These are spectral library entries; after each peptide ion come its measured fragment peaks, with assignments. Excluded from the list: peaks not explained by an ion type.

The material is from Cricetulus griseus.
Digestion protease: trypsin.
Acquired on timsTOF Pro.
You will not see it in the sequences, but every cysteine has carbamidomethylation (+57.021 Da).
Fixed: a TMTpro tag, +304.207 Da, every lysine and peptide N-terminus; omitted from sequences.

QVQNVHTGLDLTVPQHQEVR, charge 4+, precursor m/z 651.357
110.073	100	imm(H)
365.195	7	y9+++
433.273	17	b1
497.284	7	b6-NH3++
531.284	7	y4
532.339	14	b2
660.401	6	b3
668.348	28	y5
709.365	6	y12-NH3++
774.443	21	b4
873.515	13	b5
893.460	57	y7
1111.618	11	b7
1303.692	60	y11-H2O
1378.739	12	b10-H2O
1396.741	35	b10
Confidence: 99%

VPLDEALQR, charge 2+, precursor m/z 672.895
175.119	20	y1
305.214	5	cleaved tag
376.288	9	a1
404.283	17	b1
487.299	10	y4
614.411	4	b3
616.339	31	y5
729.445	12	b4
858.486	8	b5
924.474	5	y8-NH3
929.526	8	b6
941.503	46	y8
1344.773	100	p
Confidence: 99%